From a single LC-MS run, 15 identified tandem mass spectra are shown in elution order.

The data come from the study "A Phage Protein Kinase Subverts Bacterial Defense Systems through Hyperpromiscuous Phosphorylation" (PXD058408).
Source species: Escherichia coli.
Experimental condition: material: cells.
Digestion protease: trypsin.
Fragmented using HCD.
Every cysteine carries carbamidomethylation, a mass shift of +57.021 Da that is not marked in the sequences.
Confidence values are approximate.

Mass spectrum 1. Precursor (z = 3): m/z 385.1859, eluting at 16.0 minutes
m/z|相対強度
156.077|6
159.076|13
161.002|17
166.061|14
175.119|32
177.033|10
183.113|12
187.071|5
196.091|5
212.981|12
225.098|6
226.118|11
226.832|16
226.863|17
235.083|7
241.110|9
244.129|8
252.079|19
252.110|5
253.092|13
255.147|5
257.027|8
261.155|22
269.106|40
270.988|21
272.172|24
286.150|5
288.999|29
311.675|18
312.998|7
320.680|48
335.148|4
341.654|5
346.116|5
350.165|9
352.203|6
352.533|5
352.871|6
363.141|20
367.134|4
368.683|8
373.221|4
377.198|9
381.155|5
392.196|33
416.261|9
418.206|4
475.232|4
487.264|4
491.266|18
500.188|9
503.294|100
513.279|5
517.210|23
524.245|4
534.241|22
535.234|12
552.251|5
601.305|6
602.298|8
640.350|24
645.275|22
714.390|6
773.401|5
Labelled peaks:
261.16 y_2 +NK
392.20 y_3 +M
491.27 y_4 +V
773.40 y_7 +PGQ
381.16 b_3 +ENH
535.23 b_5 +PG
244.13 y_2-NH3
602.30 y_5-NH3
363.14 b_3-H2O
517.21 b_5-H2O
645.28 b_6-H2O
Leading candidate: ENHPGQVMNK, 99%

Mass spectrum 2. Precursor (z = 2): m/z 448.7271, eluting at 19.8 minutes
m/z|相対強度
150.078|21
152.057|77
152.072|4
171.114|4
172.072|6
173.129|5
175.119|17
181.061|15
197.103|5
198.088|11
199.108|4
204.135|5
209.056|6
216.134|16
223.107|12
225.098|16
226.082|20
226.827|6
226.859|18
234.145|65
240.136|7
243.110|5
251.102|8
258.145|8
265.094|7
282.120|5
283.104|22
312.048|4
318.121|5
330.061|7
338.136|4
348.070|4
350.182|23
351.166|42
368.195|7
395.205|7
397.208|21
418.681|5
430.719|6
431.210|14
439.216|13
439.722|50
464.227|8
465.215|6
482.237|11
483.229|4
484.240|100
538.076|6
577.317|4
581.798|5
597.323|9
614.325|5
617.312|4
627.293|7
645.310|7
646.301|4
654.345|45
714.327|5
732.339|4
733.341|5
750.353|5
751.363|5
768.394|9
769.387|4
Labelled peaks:
234.15 y_2 +SK
397.21 y_3 +Y
484.24 y_4 +S
597.32 y_5 +I
654.35 y_6 +G
768.39 y_7 +N
243.11 b_2 +QN
216.13 y_2-H2O
751.36 y_7-NH3
225.10 b_2-H2O
226.08 b_2-NH3
282.12 b_3-H2O
283.10 b_3-NH3
395.21 b_4-H2O
482.24 b_5-H2O
439.72 parent-H2O²⁺
171.11 internal-GI
172.07 internal-NG
223.11 internal-SY-CO
240.14 internal-GIS-H2O
251.10 internal-SY
258.15 internal-GIS
338.14 internal-SYS
Leading candidate: QNGISYSK, 99%

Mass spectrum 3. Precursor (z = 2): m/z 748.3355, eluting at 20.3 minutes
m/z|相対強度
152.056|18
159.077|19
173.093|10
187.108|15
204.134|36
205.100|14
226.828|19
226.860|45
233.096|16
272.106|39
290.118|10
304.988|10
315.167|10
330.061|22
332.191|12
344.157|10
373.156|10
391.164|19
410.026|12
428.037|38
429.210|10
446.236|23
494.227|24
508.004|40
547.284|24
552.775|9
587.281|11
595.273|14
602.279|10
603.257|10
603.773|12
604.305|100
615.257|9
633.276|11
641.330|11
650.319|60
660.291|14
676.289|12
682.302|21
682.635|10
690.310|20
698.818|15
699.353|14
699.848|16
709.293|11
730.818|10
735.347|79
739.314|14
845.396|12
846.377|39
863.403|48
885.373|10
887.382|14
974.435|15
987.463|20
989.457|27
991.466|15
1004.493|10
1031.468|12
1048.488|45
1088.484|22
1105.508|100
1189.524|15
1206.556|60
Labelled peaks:
204.13 y_2 +GK
332.19 y_3 +Q
446.24 y_4 +N
547.28 y_5 +T
604.31 y_6 +G
735.35 y_7 +M
863.40 y_8 +Q
991.47 y_9 +Q
1048.49 y_10 +G
1105.51 y_11 +G
1206.56 y_12 +T
159.08 b_2 +AS
290.12 b_3 +M
391.16 b_4 +T
187.11 y_2-NH3
315.17 y_3-NH3
429.21 y_4-NH3
587.28 y_6-NH3
845.40 y_8-H2O
846.38 y_8-NH3
974.44 y_9-NH3
1031.47 y_10-NH3
1088.48 y_11-NH3
1189.52 y_12-NH3
595.27 y_12-NH3²⁺
660.29 y_13-H2O²⁺
272.11 b_3-H2O
373.16 b_4-H2O
615.26 b_7-H2O
205.10 internal-MT-CO
233.10 internal-MT
344.16 internal-TNQ
Leading candidate: ASMTGGQQMGTNQGK, 99%

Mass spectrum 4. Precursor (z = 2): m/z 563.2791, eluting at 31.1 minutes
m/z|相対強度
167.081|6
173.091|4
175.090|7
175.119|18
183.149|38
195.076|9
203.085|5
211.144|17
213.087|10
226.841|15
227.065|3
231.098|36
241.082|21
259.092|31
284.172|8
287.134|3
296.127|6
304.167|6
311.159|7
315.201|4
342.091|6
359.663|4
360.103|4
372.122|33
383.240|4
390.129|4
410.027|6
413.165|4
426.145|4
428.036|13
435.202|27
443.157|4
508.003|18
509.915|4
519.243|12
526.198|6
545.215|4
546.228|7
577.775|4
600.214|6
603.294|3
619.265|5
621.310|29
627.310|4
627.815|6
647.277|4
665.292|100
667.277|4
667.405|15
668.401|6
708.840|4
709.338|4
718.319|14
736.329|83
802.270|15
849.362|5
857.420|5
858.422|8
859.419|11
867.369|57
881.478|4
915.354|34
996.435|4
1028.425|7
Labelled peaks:
284.17 y_2 +HK
383.24 y_3 +V
881.48 y_8
360.10 b_3 +EDD
227.07 b_2-H2O
342.09 b_3-H2O
Leading candidate: EDDVGNIVHK, 90%
Looks chimeric with: EEMATEMER/2 at m/z 563.23, with y_1 175.12, b_2 259.09, y_3 435.20, y_5 665.29, y_6 736.33, y_7 867.37

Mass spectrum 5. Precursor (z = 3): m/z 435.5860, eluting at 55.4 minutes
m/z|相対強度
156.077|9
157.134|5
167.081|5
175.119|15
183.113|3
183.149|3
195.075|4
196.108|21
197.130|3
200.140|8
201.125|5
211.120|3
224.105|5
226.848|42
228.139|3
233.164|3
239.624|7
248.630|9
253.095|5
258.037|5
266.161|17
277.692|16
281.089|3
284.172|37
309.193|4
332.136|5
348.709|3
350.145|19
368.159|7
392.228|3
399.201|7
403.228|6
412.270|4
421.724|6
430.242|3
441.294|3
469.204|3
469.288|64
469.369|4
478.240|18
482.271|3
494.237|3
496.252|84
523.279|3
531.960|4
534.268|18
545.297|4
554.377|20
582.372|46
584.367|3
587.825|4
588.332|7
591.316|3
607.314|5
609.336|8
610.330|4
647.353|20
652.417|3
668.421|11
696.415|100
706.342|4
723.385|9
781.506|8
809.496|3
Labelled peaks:
284.17 y_2 +HK
399.20 y_3 +D
496.25 y_4 +P
248.63 y_4²⁺
609.34 y_5 +I
723.39 y_6 +N
412.27 b_4
469.29 b_5 +G
582.37 b_6 +I
696.42 b_7 +N
348.71 b_7²⁺
809.50 b_8 +I
266.16 y_2-H2O
478.24 y_4-H2O
239.62 y_4-H2O²⁺
591.32 y_5-H2O
706.34 y_6-NH3
211.12 b_2-NH3
441.29 a_5
554.38 a_6
668.42 a_7
781.51 a_8
253.10 internal-DH
350.15 internal-PDH
Leading candidate: ARIAGINIPDHK, 99%

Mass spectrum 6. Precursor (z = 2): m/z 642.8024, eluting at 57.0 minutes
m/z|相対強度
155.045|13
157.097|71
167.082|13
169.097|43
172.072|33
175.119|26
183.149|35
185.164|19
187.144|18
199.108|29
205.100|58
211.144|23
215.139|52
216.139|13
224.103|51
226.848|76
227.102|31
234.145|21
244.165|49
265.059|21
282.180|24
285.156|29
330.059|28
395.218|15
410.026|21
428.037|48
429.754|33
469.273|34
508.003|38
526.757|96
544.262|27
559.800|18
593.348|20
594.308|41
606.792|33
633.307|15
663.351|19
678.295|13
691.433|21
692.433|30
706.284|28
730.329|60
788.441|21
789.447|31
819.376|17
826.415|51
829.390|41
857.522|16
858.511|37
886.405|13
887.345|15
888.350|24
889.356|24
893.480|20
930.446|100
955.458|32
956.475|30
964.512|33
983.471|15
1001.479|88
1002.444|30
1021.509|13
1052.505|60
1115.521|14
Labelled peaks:
234.15 y_2 +SK
663.35 y_6
826.42 y_7 +Y
955.46 y_8 +E
1052.51 y_9 +P
526.76 y_9²⁺
205.10 a_2
Leading candidate: TMPEYCGVISK, 99%

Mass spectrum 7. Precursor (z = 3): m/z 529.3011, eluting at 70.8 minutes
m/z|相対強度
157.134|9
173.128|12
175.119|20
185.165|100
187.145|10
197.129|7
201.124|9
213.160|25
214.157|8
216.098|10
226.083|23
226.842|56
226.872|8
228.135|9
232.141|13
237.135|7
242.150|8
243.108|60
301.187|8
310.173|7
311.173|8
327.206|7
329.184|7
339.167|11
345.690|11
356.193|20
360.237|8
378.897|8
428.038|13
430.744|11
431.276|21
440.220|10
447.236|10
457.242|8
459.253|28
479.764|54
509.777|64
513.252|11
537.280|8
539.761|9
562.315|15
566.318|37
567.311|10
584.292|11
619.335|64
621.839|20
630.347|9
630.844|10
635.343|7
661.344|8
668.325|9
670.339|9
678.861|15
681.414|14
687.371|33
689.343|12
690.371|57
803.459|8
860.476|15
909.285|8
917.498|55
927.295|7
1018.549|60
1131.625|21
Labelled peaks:
175.12 y_1 +R
232.14 y_2 +G
360.24 y_3 +K
431.28 y_4 +A
562.32 y_5 +M
619.34 y_6 +G
310.17 y_6²⁺
690.37 y_7 +A
345.69 y_7²⁺
803.46 y_8 +L
860.48 y_9 +G
430.74 y_9²⁺
917.50 y_10 +G
459.25 y_10²⁺
1018.55 y_11 +T
509.78 y_11²⁺
1131.63 y_12 +L
566.32 y_12²⁺
630.35 y_13²⁺ +Q
687.37 y_14²⁺ +N
213.16 b_2 +VI
327.21 b_3 +N
621.84 y_13-NH3²⁺
678.86 y_14-NH3²⁺
185.17 a_2
214.16 internal-QL-CO
216.10 internal-TGG
228.14 internal-IN
242.15 internal-QL
243.11 internal-NQ
329.18 internal-LTGG
356.19 internal-INQ
457.24 internal-NQLT
630.84 y_13²⁺ 13C
Leading candidate: VINQLTGGLAGMAKGR, 99%

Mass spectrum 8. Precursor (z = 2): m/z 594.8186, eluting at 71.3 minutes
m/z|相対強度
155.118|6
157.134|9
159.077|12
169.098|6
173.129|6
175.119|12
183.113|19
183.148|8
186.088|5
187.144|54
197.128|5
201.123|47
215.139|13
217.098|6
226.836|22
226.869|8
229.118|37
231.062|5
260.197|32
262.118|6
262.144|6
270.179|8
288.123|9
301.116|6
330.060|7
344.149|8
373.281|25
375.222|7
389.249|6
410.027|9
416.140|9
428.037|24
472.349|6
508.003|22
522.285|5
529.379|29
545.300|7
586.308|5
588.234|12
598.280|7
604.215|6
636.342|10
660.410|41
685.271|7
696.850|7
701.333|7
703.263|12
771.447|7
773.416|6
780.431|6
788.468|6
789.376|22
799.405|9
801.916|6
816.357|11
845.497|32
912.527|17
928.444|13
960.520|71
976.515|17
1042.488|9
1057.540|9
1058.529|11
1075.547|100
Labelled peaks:
260.20 y_2 +LK
373.28 y_3 +I
472.35 y_4 +V
660.41 y_6 +MG
788.47 y_7 +Q
845.50 y_8 +G
960.52 y_9 +D
1075.55 y_10 +D
229.12 b_2 +ID
344.15 b_3 +D
816.36 b_8
771.45 y_7-NH3
1057.54 y_10-H2O
1058.53 y_10-NH3
201.12 a_2
586.31 parent-NH3²⁺
186.09 internal-GQ
231.06 internal-DD
270.18 internal-GVI
301.12 internal-DGQ
416.14 internal-DDGQ
Leading candidate: IDDGQMGVILK, 99%

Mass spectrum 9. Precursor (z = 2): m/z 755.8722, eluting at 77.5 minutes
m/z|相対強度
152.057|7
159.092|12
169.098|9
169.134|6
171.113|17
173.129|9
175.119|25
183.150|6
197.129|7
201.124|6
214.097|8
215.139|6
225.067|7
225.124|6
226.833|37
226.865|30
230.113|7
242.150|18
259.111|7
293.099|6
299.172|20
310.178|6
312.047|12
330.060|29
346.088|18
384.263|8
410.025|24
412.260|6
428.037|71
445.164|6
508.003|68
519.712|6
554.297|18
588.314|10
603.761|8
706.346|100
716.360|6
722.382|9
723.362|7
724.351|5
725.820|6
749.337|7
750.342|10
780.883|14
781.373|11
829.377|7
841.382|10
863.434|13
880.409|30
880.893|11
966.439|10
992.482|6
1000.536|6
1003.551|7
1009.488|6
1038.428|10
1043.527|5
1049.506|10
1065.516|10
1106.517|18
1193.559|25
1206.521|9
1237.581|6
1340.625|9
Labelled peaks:
175.12 y_1 +R
588.31 y_5
716.36 y_6 +Q
863.43 y_7 +F
992.48 y_8 +E
1049.51 y_9 +G
1106.52 y_10 +G
1193.56 y_11 +S
1340.63 y_12 +F
706.35 y_13²⁺ +A
171.11 b_2 +VA
299.17 internal-LNA
Leading candidate: VAFSGGEFQLNADR, 99%

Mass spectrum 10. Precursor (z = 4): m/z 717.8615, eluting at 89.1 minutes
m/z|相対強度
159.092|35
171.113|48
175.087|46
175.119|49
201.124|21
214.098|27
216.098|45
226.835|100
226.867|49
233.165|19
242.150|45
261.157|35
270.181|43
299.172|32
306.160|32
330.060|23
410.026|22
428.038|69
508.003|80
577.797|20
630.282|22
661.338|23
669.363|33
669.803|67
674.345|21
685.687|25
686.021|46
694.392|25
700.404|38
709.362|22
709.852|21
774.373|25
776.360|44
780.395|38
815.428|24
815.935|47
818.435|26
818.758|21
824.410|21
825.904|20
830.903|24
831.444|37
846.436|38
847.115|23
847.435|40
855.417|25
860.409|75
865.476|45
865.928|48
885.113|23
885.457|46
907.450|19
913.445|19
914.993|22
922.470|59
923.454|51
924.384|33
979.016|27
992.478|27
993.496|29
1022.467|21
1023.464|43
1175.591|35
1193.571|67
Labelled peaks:
175.12 y_1 +R
694.39 y_6
831.44 y_7 +H
577.80 y_9²⁺ +HW
865.93 y_14²⁺
922.47 y_15²⁺ +L
979.02 y_16²⁺ +I
780.40 y_20³⁺
847.12 y_22³⁺ +SI
885.11 y_23³⁺ +N
216.10 b_2 +TN
913.45 y_15-H2O²⁺
159.09 immonium W
Leading candidate: TNNSIASSHILALNYDHWHYSVVAR, 90%

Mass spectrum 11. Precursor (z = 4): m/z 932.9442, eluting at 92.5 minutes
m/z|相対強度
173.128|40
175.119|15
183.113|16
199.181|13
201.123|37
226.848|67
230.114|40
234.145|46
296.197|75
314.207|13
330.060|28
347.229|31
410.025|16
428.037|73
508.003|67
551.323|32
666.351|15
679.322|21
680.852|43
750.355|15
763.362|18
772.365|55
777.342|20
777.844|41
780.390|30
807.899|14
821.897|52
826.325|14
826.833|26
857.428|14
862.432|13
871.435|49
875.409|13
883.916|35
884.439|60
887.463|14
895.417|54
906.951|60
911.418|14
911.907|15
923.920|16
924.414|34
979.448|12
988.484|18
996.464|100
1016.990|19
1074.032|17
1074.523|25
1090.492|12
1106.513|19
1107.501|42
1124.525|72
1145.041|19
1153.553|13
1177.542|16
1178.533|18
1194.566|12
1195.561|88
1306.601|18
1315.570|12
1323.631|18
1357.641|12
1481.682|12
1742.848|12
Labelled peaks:
234.15 y_2 +SK
347.23 y_3 +L
551.32 y_5 +GF
666.35 y_6 +D
780.39 y_7 +N
895.42 y_8 +D
996.46 y_9 +T
1124.53 y_10 +Q
1195.56 y_11 +A
1323.63 y_12 +Q
1481.68 y_14 +GT
201.12 b_2 +VT
314.21 b_3 +L
772.37 b_14²⁺
821.90 b_15²⁺ +V
871.44 b_16²⁺ +V
906.95 b_17²⁺ +A
988.48 b_18²⁺ +Y
1016.99 b_19²⁺ +G
763.36 y_7-NH3
979.45 y_9-NH3
1106.51 y_10-H2O
1107.50 y_10-NH3
1177.54 y_11-H2O
1178.53 y_11-NH3
1306.60 y_12-NH3
183.11 b_2-H2O
296.20 b_3-H2O
862.43 b_16-H2O²⁺
1194.57 b_23-H2O²⁺
173.13 a_2
230.11 internal-TQ
Leading candidate: VTLLGDYAHTHGYDVVAYGNTGTQAQTDNDGFLSK, 99%

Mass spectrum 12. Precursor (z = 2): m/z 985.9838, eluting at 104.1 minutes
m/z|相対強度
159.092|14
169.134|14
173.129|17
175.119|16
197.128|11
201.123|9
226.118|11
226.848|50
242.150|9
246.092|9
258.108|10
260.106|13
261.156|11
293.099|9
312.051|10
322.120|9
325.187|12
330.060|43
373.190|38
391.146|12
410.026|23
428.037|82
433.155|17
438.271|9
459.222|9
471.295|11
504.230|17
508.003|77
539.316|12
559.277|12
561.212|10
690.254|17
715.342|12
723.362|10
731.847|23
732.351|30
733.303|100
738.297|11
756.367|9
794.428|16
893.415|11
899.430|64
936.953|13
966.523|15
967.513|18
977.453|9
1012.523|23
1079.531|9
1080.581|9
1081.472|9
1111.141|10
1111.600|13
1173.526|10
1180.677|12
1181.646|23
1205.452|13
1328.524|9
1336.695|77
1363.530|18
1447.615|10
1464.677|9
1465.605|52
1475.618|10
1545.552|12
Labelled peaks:
715.34 y_7
899.43 y_9 +PS
1012.52 y_10 +L
1111.60 y_11 +V
1336.70 y_13 +PQ
373.19 b_3 +LMQ
504.23 b_4 +M
Leading candidate: LMQMMPQVLPSPDAMGPK, 90%

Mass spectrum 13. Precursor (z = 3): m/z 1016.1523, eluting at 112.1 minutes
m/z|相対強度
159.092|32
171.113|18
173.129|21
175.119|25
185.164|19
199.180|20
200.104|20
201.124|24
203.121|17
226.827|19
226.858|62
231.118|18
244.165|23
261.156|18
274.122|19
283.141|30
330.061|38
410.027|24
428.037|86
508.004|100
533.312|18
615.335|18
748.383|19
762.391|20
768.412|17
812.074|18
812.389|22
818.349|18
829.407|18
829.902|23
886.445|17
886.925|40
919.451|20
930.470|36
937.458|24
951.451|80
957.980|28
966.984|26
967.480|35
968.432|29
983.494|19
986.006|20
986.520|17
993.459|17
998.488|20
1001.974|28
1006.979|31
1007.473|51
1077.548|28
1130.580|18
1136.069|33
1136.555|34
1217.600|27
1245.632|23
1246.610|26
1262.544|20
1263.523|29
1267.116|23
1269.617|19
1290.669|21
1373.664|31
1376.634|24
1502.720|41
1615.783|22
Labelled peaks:
244.17 y_2 +PK
615.34 y_5 +FSH
930.47 y_8 +SEV
1130.58 y_10 +TV
1245.63 y_11 +D
1373.66 y_12 +Q
1502.72 y_13 +E
1615.78 y_14 +I
957.98 y_17²⁺ +GEL
274.12 b_2 +IC
818.35 b_7
Leading candidate: ICDCVAVISNGELIEQDTVSEVFSHPK, 90%

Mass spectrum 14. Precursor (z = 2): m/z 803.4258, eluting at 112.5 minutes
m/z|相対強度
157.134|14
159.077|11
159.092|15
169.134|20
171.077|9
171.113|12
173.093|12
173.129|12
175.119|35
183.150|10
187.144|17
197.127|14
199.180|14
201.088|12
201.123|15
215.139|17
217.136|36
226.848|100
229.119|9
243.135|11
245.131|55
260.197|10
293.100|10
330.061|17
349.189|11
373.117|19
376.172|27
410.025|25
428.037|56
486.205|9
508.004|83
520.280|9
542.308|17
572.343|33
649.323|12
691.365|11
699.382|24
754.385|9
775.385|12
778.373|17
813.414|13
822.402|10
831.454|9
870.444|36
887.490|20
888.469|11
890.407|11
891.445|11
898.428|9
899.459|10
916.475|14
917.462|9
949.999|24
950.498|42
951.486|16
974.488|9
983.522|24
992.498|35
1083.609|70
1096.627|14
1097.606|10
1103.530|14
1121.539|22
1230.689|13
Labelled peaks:
572.34 y_5
887.49 y_8 +SDL
1083.61 y_10 +PV
542.31 y_10²⁺
1230.69 y_11 +F
245.13 b_2 +ML
376.17 b_3 +M
870.44 y_8-NH3
217.14 a_2
Leading candidate: MLMFPVSDLPQLSK, 90%

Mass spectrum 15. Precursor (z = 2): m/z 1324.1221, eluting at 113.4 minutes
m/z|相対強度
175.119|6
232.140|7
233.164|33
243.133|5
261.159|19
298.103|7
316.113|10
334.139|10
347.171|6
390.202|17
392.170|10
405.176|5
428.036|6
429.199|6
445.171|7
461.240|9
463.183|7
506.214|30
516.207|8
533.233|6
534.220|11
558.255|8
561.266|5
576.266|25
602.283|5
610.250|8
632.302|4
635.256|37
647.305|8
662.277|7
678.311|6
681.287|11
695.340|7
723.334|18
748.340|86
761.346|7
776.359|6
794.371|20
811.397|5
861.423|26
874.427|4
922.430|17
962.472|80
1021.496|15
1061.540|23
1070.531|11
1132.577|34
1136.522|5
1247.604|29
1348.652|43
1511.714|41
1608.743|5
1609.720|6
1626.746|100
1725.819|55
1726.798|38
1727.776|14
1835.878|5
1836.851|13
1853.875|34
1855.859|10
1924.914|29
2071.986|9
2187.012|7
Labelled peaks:
175.12 y_1 +R
232.14 y_2 +G
392.17 y_3 +C
506.21 y_4 +N
635.26 y_5 +E
748.34 y_6 +L
861.42 y_7 +I
962.47 y_8 +T
1061.54 y_9 +V
1132.58 y_10 +A
1247.60 y_11 +D
1348.65 y_12 +T
1511.71 y_13 +Y
1626.75 y_14 +D
1725.82 y_15 +V
1853.88 y_16 +Q
1924.91 y_17 +A
2071.99 y_18 +F
2187.01 y_19 +D
261.16 b_2 +FI
390.20 b_3 +E
461.24 b_4 +A
576.27 b_5 +D
723.33 b_6 +F
794.37 b_7 +A
922.43 b_8 +Q
1021.50 b_9 +V
1136.52 b_10 +D
1608.74 y_14-H2O
1609.72 y_14-NH3
1836.85 y_16-NH3
558.26 b_5-H2O
776.36 b_7-H2O
233.16 a_2
695.34 a_6
243.13 internal-IE
298.10 internal-EAD-H2O
316.11 internal-EAD
334.14 internal-ADF
347.17 internal-FAQ
405.18 internal-ADFA
429.20 internal-IEAD
463.18 internal-EADF
Leading candidate: FIEADFAQVDYTDAVTILENCGR, 99%